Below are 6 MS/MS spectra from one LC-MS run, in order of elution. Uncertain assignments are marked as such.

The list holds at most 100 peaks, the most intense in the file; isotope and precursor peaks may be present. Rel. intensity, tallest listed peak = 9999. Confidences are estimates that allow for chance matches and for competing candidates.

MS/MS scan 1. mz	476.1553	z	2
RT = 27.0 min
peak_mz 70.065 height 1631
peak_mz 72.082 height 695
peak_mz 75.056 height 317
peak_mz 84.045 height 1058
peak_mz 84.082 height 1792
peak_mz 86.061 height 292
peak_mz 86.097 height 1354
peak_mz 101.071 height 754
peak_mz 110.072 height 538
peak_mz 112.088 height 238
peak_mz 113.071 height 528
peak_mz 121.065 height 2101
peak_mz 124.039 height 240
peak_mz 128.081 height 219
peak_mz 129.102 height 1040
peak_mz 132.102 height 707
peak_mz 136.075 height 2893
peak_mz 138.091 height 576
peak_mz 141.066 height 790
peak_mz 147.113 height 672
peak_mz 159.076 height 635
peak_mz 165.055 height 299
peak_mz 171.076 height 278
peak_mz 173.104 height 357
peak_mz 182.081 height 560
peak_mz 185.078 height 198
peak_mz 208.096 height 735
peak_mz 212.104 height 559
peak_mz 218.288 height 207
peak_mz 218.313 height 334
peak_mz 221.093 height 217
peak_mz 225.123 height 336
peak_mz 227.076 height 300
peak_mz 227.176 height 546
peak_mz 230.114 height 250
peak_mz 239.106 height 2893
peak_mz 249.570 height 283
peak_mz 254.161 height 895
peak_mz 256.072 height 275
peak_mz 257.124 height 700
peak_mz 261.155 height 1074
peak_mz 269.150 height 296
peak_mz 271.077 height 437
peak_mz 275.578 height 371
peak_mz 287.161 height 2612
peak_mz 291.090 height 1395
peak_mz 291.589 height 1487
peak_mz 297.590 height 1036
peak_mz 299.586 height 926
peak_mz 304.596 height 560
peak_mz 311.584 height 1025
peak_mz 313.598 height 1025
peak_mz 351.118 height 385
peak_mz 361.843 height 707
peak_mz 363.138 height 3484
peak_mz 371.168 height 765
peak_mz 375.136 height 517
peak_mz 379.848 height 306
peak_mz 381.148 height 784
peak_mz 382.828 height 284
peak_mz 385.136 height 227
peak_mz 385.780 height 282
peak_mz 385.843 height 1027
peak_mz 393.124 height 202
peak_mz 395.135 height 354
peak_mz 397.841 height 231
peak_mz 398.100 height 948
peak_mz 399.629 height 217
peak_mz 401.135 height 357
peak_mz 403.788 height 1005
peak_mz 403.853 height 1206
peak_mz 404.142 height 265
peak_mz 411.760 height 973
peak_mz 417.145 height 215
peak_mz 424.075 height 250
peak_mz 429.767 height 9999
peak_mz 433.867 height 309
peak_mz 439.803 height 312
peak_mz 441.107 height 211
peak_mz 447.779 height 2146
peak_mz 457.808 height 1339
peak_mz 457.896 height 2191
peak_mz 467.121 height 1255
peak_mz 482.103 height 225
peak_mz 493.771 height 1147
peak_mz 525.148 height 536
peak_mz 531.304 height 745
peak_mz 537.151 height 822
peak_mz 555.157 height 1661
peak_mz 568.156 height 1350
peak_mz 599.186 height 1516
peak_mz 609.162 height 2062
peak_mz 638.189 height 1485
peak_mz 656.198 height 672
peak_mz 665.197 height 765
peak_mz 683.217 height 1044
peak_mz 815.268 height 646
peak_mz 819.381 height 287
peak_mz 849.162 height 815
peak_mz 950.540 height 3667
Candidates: unidentified

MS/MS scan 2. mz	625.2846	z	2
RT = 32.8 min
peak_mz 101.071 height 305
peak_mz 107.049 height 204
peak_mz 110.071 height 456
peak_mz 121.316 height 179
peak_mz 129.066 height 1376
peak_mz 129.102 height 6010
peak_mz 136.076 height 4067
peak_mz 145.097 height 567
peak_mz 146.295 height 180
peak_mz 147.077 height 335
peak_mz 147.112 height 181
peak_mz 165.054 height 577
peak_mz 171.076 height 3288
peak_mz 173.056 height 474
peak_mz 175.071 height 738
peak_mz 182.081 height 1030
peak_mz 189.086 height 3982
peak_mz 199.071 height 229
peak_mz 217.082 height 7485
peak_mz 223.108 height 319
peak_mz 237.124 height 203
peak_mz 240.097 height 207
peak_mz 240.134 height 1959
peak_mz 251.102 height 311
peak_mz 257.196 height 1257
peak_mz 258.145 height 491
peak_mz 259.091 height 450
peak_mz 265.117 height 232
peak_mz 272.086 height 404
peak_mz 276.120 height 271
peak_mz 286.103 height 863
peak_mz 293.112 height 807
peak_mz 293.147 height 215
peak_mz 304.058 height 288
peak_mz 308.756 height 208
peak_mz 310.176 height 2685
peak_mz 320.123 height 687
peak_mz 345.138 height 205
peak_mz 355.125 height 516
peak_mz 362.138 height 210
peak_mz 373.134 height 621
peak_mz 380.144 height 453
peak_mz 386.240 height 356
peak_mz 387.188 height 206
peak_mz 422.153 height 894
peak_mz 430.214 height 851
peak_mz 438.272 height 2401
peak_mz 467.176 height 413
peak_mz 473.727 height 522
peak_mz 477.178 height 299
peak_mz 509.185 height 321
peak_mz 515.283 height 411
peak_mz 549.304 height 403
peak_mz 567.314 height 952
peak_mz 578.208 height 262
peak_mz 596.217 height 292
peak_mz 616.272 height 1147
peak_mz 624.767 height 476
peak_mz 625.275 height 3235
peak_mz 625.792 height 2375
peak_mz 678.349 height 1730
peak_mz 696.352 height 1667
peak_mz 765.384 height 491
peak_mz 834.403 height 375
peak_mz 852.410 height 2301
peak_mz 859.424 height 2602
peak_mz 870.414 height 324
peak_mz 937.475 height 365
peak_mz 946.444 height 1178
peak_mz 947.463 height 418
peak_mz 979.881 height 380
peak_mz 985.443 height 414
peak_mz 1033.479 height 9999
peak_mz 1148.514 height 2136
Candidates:
1. TDSSYEEKKY (confidence 99%)
Theoretical neutral mass: 1248.5510 Da | Error: +2.9 ppm | Residues the ladder does not order: none
Marked peaks: 136.076 immonium Y, 147.077 internal-SS-CO, 175.071 internal-SS, 182.081 y1, 189.086 a2, 199.071 b2-H2O, 217.082 b2, 223.108 internal-SY-CO, 240.134 internal-EK-H2O, 251.102 internal-SY, 257.196 internal-KK, 258.145 internal-EK, 259.091 internal-EE, 265.117 internal-YE-CO, 276.120 a3, 286.103 b3-H2O, 293.112 internal-YE, 293.147 y2-NH3, 310.176 y2, 373.134 b4-H2O, 380.144 internal-SYE, 386.240 internal-EKK, 387.188 internal-EEK, 422.153 internal-YEE, 430.214 y6²⁺, 438.272 y3, 467.176 internal-SSYE, 473.727 y7²⁺, 509.185 internal-SYEE, 515.283 internal-EEKK, 549.304 y4-H2O, 567.314 y4, 616.272 p-H2O²⁺, 678.349 y5-H2O, 696.352 y5, 859.424 y6, 946.444 y7, 1033.479 y8, 1148.514 y9

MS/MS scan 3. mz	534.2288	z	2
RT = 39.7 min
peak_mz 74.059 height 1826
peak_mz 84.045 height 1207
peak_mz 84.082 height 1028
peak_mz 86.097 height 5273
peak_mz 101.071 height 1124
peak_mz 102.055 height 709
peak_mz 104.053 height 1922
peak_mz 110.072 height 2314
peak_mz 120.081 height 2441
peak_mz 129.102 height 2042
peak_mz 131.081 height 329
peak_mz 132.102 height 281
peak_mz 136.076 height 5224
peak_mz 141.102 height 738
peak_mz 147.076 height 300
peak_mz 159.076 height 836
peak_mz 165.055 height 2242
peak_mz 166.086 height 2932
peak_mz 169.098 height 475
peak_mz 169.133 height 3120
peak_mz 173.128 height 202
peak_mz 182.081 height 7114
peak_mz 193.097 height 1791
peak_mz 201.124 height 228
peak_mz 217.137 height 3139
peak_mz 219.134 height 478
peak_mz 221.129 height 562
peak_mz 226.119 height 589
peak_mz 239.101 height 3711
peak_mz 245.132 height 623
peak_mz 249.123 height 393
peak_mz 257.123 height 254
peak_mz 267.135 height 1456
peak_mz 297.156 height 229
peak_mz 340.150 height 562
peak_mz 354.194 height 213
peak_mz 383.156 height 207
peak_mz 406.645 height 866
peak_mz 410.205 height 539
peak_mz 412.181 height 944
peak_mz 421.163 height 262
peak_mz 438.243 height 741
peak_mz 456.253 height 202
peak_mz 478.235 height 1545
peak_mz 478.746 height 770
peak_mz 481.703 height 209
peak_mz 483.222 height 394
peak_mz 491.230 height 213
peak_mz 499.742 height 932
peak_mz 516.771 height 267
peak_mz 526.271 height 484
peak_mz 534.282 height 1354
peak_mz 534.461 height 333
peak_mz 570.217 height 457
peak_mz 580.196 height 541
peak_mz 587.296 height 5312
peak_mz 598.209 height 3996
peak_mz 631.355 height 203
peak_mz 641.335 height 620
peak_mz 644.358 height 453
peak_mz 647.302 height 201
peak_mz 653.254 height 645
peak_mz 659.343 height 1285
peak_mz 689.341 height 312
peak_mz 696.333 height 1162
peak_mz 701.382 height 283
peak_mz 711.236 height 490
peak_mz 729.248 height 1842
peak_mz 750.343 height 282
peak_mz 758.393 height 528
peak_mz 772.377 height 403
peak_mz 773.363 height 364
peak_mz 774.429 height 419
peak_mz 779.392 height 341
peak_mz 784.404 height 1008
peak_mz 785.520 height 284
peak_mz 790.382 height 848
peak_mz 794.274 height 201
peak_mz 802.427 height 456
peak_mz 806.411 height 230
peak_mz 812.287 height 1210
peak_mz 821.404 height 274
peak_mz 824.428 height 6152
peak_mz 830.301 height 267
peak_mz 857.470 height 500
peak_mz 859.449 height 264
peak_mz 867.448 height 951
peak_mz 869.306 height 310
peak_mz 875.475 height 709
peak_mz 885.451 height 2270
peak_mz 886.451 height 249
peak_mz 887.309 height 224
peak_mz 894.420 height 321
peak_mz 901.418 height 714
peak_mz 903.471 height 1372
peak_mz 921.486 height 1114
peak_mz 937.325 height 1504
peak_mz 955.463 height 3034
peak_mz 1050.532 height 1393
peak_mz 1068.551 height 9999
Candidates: unknown

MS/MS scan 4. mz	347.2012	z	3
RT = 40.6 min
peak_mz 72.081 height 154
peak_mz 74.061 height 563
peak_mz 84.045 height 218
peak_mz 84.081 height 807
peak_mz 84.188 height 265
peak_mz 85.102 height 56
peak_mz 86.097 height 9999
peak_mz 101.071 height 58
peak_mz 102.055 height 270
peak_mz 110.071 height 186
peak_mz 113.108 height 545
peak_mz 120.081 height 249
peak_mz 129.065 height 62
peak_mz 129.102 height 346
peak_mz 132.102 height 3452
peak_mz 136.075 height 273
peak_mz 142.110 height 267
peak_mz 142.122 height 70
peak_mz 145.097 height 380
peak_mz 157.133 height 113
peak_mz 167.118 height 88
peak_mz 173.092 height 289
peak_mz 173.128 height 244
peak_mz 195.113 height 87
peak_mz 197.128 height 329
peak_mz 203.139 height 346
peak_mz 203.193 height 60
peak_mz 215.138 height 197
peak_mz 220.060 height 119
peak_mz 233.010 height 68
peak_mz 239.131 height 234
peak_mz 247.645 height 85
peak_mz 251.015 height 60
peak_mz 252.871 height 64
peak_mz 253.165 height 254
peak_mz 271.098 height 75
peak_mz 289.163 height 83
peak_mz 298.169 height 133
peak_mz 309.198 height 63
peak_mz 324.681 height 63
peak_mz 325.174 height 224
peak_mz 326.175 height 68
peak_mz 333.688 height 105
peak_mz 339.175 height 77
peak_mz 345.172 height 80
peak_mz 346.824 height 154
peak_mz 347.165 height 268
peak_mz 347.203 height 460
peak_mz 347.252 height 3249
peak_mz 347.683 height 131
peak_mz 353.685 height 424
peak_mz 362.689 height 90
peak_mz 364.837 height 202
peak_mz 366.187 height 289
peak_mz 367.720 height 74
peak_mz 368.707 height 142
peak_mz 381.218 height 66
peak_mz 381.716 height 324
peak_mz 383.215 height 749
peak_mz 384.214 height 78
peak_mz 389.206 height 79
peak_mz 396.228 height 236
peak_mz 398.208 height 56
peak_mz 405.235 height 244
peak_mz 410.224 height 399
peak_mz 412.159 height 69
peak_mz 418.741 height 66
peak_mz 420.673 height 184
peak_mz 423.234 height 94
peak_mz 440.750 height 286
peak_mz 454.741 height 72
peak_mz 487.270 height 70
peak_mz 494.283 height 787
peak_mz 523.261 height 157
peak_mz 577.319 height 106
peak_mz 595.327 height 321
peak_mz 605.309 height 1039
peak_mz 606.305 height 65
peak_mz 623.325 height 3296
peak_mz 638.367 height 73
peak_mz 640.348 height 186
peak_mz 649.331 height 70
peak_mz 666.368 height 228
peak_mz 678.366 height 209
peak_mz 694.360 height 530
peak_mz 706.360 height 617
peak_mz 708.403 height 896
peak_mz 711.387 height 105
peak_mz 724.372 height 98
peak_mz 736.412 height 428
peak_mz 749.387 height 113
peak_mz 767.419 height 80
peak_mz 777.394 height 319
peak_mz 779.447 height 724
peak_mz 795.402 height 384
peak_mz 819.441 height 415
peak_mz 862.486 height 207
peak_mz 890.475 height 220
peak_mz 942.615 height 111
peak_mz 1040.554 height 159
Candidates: no reliable match

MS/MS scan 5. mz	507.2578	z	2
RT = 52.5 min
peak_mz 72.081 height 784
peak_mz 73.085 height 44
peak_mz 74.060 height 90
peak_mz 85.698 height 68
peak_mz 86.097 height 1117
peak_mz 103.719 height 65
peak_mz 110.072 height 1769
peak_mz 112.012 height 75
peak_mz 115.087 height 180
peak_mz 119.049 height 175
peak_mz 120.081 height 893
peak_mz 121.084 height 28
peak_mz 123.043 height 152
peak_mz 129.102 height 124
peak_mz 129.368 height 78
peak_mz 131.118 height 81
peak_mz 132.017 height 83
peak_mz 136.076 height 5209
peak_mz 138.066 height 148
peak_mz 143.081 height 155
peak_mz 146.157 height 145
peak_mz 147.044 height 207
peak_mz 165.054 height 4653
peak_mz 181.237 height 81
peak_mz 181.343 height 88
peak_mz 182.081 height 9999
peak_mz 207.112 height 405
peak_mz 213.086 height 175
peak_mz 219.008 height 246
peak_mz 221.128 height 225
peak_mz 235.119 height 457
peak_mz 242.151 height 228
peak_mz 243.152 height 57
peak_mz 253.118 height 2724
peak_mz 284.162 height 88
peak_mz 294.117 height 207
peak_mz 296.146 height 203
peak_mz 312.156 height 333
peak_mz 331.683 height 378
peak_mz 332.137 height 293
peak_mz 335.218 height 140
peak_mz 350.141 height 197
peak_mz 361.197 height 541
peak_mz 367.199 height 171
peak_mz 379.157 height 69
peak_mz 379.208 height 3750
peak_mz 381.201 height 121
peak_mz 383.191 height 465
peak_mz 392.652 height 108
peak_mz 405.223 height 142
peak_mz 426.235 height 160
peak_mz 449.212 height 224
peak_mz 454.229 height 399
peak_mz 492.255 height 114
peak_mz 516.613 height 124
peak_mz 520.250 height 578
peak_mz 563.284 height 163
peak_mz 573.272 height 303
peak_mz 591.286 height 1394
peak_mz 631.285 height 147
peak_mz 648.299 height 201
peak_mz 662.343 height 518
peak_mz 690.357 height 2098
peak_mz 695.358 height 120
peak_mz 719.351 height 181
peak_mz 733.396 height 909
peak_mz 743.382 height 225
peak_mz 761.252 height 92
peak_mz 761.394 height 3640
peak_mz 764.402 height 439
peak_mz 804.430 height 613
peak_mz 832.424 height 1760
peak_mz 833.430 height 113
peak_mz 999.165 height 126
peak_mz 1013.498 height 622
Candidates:
1. LQHPDVAAY (confidence 95%)
Theoretical neutral mass: 1012.4978 Da | Error: +3.2 ppm | Protein's organism: Homo sapiens | Residues the ladder does not order: L1-Q2, P4-D5
Marked peaks: 72.081 immonium V, 73.085 immonium V+i, 86.097 immonium L/I, 110.072 immonium H, 115.087 internal-AA-CO, 136.076 immonium Y, 143.081 internal-AA, 182.081 y1, 213.086 internal-PD, 235.119 internal-HP, 242.151 b2, 243.152 b2+i, 253.118 y2, 296.146 b5²⁺, 312.156 internal-PDV, 361.197 b3-H2O, 379.208 b3, 381.201 b7²⁺, 383.191 internal-PDVA, 449.212 internal-HPDV, 454.229 internal-PDVAA, 573.272 b5-H2O, 591.286 b5, 690.357 b6, 733.396 a7, 743.382 b7-H2O, 761.394 b7, 832.424 b8, 833.430 b8+i, 1013.498 p

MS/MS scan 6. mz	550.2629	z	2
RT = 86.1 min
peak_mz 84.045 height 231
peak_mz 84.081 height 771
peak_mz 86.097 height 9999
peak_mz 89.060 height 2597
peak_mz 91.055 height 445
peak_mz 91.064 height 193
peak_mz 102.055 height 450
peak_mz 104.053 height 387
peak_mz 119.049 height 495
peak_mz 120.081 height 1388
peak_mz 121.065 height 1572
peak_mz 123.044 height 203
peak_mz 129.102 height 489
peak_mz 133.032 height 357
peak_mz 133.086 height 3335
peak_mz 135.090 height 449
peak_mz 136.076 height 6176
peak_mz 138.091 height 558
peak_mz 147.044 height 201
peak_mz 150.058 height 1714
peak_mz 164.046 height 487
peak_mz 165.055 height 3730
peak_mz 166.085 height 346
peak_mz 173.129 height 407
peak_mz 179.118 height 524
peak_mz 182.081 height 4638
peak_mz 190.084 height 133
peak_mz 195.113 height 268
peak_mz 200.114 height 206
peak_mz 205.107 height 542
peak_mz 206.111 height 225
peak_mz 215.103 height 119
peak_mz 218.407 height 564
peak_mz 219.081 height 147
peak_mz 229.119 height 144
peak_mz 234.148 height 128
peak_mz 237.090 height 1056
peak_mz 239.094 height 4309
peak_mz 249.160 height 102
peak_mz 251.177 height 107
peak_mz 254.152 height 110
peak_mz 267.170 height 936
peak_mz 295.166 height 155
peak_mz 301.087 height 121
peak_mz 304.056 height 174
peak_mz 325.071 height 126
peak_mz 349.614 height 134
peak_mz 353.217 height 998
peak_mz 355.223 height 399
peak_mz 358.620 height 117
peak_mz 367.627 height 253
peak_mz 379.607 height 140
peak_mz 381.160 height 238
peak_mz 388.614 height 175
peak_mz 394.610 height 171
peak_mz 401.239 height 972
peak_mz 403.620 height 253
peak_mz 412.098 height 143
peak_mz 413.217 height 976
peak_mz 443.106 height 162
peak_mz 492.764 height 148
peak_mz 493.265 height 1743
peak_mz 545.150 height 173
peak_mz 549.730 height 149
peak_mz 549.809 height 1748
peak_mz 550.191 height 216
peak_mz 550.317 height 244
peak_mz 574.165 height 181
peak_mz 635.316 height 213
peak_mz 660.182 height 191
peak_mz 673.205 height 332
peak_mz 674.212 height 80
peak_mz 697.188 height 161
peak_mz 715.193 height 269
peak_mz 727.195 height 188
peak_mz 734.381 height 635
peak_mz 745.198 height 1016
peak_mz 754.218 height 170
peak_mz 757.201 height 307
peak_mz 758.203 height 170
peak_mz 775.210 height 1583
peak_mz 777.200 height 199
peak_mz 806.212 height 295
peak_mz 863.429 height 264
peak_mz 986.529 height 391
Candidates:
1. KMIFDVESM (confidence 40%)
Marked peaks: 84.045 immonium E-H2O, 84.081 immonium K-NH3, 86.097 immonium L/I, 102.055 immonium E, 104.053 immonium M, 120.081 immonium F, 150.058 y1, 219.081 y2-H2O, 237.090 y2, 635.316 b5, 734.381 b6, 863.429 b7

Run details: Material from Homo sapiens was analysed. Experimental condition: extract: MHC class I immunoprecipitated peptides. Enzyme field: none; sample not digested. Run on orbitrap.